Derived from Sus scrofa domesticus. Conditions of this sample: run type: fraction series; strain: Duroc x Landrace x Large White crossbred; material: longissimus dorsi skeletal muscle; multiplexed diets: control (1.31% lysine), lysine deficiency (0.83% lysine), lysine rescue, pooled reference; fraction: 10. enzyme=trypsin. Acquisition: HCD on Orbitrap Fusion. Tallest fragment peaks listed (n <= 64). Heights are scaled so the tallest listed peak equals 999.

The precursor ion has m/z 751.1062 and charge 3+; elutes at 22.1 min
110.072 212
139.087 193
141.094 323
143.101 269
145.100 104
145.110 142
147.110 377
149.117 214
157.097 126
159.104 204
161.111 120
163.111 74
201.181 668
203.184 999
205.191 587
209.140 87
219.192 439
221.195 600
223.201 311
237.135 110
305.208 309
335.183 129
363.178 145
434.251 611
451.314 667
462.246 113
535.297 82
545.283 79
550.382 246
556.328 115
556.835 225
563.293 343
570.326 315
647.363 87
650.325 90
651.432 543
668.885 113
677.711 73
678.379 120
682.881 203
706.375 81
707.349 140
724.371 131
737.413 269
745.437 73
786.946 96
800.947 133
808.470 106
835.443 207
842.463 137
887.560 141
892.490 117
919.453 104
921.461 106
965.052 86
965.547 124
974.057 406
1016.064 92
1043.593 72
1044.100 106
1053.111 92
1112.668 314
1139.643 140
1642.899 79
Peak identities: H immonium 110.072; cleaved tag 305.208; int(PGAH) 363.178; b1 434.251; y1 451.314; int(PGAHV) 462.246; a2 535.297; b2-H2O 545.283; y2 550.382; y8 2+ 556.835; b2 563.293; b5 2+ 570.326; b7 2+ 647.363; b3 650.325; y3 651.432; b8 2+ 682.881; b4 707.349; p-NH3 3+ 745.437; b10 2+ 800.947; b11-H2O 2+ 842.463; y5 887.560; b12-NH3 2+ 892.490; y8 1112.668; b5 1139.643
Best match: [iTRAQ8plex]-EESGK[iTRAQ8plex]PGAHVTVK[iTRAQ8plex]
Confidence: confident, 99%
Calculated mass: 2250.3100 Da | Error: -5.9 ppm | Matched intensity: 39% | Backbone bonds with an ion: 10 of 12 | Residues whose order the peaks leave open: P6-G7, H9-V10